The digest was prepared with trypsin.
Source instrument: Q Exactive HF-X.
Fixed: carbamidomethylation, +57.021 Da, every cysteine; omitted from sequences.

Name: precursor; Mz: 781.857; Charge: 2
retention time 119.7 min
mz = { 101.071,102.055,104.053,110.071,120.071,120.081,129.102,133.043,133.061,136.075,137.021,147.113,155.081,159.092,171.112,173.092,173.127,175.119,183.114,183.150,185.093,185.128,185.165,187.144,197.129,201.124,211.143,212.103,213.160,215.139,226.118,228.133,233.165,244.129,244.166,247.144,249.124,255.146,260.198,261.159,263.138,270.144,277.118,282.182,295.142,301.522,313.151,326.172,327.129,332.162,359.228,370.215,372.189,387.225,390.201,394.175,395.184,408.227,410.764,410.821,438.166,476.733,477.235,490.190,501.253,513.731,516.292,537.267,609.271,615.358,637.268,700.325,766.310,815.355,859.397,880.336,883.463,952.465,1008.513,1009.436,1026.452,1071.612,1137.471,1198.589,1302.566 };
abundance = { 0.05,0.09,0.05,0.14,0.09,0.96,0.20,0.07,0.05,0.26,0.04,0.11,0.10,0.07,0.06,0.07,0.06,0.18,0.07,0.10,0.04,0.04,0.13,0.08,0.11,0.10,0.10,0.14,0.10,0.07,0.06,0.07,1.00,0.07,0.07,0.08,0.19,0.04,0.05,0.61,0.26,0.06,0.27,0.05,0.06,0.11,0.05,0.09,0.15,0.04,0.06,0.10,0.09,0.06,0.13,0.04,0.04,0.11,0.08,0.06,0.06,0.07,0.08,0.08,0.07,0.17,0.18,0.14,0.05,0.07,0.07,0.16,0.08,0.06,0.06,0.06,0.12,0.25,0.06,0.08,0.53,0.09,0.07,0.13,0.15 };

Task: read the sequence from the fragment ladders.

Precursor (2+) at m/z 781.857: neutral mass 1561.699 Da.

The y-ion series, read from the C-terminus, with a start of 19.018 (water plus a proton):
y1 147.113: +128.095 = K
y3 390.201: +243.088 = a gap (could be D + Q, or E + N, or G + W, in either order)
y5 700.325: +310.124 = a gap (could be F + Y, in either order)
y6 815.355: +115.030 = D
MH+ minus the last y ion: 747.35 = a gap that this step does not resolve

Beginning at a proton (1.007), read the b ions from the N-terminus:
b2 261.159: +260.152 = a gap (could be F + L/I, in either order)
b3 408.227: +147.068 = F
b4 537.267: +129.040 = E
b ion 1026.452: +489.185 = a gap that this step does not resolve
b ion 1302.566: +276.114 = a gap (could be E + F, in either order)
(MH+ - H2O) less the final b ion: 242.13 = a gap (could be E + L/I, or K + N, in either order)

Joining the ladders at b 537.267 and y 815.355: 211.09 = a gap (could be N + P, in either order)
Joining the ladders at b 1026.452 and y 700.325: 163.06 = Y
Joining the ladders at b 1026.452 and y 390.201: 147.06 = F
Joining the ladders at b 1302.566 and y 390.201: 129.05 = E
Joining the ladders at b 1302.566 and y 147.113: 114.03 = N

From these steps alone: <gap 260.152>FE<gap 211.09>DYFENK.

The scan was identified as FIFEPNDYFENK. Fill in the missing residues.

- FI: calculated 260.152, observed 260.152
- PN: calculated 211.096, observed 211.09
The whole peptide comes to 1561.709 Da, against 1561.699 measured.

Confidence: near certain
Identified fragments:
ion	m/z
y1	147.113
y3	390.201
y5	700.325
y6	815.355
y8^2+	513.731
b2	261.159
b3	408.227
b4	537.267
b8	1026.452
b10	1302.566
y1-H2O	129.102
y2-NH3	244.129
y3-H2O	372.189
y9-H2O	1137.471
b8-NH3	1009.436
a2	233.165
internal-PN	212.103
internal-FE-CO	249.124
internal-FE	277.118
internal-PND	327.129
internal-PNDY	490.190
Imm-E	102.055
Imm-F	120.081
Imm-Y	136.075